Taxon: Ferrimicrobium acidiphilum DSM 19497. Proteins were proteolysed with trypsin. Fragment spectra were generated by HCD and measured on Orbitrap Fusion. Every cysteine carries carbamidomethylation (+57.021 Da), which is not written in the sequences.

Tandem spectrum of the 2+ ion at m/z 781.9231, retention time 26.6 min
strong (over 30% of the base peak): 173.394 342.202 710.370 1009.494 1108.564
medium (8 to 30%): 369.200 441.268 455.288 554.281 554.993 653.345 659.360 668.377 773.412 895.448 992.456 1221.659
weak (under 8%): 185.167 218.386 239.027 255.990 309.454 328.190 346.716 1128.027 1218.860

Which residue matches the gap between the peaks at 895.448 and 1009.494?
They sit 114.046 apart, and that matches asparagine (N) (residue mass 114.043).

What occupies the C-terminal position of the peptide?
R, that is, arginine.

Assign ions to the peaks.
369.200 y(3) +HGR, 554.281 y(6) +GGA, 653.345 y(7) +V, 710.370 y(8) +G, 895.448 y(10) +NA, 1009.494 y(11) +N, 1108.564 y(12) +V, 1221.659 y(13) +L, 342.202 b(3) +LDI, 455.288 b(4) +L, 992.456 y(11)-NH3, 659.360 y(14)-NH3^2, 773.412 prec-NH3^2, 441.268 DILV internal

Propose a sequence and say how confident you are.
LDILVNNAGVGGAHGR, 99%

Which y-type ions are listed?
y3, y6, y7, y8, y10, y11, y12 and y13.